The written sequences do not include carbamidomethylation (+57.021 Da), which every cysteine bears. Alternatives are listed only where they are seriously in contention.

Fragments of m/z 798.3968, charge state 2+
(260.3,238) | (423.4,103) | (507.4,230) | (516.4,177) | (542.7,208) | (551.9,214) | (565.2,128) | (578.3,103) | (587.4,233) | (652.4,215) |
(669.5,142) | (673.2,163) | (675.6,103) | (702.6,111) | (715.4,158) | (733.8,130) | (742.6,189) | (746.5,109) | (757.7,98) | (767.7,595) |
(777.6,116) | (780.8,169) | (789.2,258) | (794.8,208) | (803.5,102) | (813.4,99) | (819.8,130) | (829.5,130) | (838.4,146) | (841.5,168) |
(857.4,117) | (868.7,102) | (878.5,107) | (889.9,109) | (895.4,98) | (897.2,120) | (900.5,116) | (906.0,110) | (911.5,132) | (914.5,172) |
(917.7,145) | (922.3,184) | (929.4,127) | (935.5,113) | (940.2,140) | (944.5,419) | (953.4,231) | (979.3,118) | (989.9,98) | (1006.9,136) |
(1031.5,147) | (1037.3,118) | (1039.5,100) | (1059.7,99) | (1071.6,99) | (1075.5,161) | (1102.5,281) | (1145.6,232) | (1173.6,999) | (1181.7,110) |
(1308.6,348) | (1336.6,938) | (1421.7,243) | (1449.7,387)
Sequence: MNRENLADSAAYLK
Reliability: 0.99
Other candidates: none close
PTMs: none; Chemical formula: C67H110N20O23S; Calculated monoisotopic mass: 1594.7773 Da; Precursor error: +1.1 ppm; Intensity explained: 44%; Source protein: Reticulon (RTN1, A0ABM5FBZ4); Position in protein: 501-514; Organism: Pogona vitticeps
Marked peaks: {"1173.6": "b11", "1336.6": "b12", "944.5": "b8", "1449.7": "b13", "1308.6": "a12", "1102.5": "b10", "1421.7": "a13", "260.3": "y2", "587.4": "b11^2+", "1145.6": "a11", "652.4": "y6", "551.9": "b10^2+", "516.4": "b9^2+", "1031.5": "b9", "838.4": "y8", "829.5": "b7", "423.4": "y3"}

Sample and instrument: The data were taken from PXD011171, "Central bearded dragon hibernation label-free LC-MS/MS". In terms of species, the sample is from Pogona vitticeps. The proteins underwent trypsin digestion. Data acquired on Orbitrap Fusion Lumos. Fragment masses are of low resolution, good to about 0.5 m/z.